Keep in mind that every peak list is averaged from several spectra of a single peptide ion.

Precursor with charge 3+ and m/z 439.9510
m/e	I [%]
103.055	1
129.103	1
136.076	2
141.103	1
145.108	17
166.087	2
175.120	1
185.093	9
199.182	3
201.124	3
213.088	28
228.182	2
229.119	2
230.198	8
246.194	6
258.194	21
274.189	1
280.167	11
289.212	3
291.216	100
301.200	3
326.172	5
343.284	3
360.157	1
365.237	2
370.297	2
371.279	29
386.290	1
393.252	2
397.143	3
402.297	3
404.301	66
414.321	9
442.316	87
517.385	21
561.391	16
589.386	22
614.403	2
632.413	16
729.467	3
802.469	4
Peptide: [iTRAQ4plex]-LLAFPDLLK[iTRAQ4plex] (very strong)
Mods: an iTRAQ 4-plex tag on the N-terminus and an iTRAQ 4-plex tag on K9; Elemental formula: C59[13C]6H108N12[15N]2O14; Monoisotopic mass: 1316.8311 Da; Bond coverage: 8 of 8
Explained peaks:
- 145.108: whole tag
- 185.093: int(PD-CO)
- 201.124: int(DL-CO)
- 213.088: int(PD)
- 229.119: int(DL)
- 230.198: a1
- 258.194: b1
- 274.189: y1-NH3
- 291.216: y1
- 326.172: int(PDL)
- 343.284: a2
- 360.157: int(FPD)
- 365.237: y5 2+
- 371.279: b2
- 386.290: y2-H2O
- 404.301: y2
- 414.321: a3
- 442.316: b3
- 517.385: y3
- 561.391: a4
- 589.386: b4
- 614.403: y4-H2O
- 632.413: y4
- 729.467: y5

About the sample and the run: Biological source: Plasmodium falciparum. MS2 fragmentation method: HCD.